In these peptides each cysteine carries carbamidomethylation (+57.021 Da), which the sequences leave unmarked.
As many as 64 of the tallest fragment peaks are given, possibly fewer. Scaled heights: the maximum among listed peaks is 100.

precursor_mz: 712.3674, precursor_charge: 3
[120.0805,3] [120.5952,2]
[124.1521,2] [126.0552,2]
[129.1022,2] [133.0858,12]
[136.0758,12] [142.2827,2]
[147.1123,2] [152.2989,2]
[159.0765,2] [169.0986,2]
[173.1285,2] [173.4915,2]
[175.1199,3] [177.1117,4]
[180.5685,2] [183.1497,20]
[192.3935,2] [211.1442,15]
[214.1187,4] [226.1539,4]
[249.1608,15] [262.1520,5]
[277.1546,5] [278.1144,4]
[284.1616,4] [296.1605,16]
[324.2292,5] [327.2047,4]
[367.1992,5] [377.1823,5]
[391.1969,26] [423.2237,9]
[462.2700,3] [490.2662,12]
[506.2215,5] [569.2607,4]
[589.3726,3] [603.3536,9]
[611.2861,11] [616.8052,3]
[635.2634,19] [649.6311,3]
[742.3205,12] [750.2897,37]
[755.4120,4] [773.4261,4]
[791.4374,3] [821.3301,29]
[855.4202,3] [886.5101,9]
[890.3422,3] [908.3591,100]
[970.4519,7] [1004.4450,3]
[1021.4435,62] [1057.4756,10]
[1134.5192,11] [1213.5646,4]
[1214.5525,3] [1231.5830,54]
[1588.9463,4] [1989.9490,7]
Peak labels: {"136.0758": "imm. Y", "159.0765": "SA internal", "175.1199": "y1", "183.1497": "LP-CO internal", "211.1442": "LP internal", "214.1187": "NV internal", "249.1608": "a2", "262.1520": "y2", "277.1546": "b2", "278.1144": "YN internal", "324.2292": "LPI internal", "327.2047": "NVI internal", "377.1823": "YNV internal", "391.1969": "b3", "462.2700": "a4", "490.2662": "b4", "506.2215": "y4", "603.3536": "b5", "635.2634": "y5", "750.2897": "y6", "773.4261": "b7-H2O", "791.4374": "b7", "821.3301": "y7", "886.5101": "b8-H2O", "890.3422": "y8-H2O", "908.3591": "y8", "1021.4435": "y9", "1134.5192": "y10", "1213.5646": "y11-H2O", "1214.5525": "y11-NH3", "1231.5830": "y11"}
Possible peptides:
  LYNVISTLPILSADEDESR (confident, 98%)
Mods: none
Calculated mass: 2134.0794 Da
Mass error: +0.5 ppm
Backbone bonds with an ion: 15 of 18
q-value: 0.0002
Measured neutral mass: 2134.080 Da
Order not fixed by the main ion series: L1-Y2, S6-T7, D16-E17

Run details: Species listed for the study: Spodoptera frugiperda and Trichoplusia ni. Conditions of this sample: strain: High Five; material: cells; extract: tryptic peptides, high pH reversed-phase prefractionated; method: MaxQuant Andromeda peak list, HCD FTMS. Peptides were produced with trypsin as the protease. Processing: isotope clusters collapsed and converted to charge 1; other peaks left as measured.